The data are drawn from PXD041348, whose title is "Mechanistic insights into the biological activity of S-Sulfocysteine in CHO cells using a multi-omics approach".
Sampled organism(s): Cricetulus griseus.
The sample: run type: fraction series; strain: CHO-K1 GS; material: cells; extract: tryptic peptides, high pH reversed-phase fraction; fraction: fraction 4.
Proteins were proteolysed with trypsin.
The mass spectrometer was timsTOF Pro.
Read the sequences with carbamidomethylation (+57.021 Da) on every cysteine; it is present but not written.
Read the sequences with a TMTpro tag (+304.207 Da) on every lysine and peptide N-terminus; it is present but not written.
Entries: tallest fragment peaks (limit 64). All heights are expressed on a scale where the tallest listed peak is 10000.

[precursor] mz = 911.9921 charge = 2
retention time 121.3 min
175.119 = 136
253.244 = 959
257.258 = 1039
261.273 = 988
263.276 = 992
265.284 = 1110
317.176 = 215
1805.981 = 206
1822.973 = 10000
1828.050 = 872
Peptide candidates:
1) FGTEWAQNTIVPR (0.60)
Precursor neutral mass: 1821.970 Da
Interpreted peaks: 1822.973: parent, 175.119: y1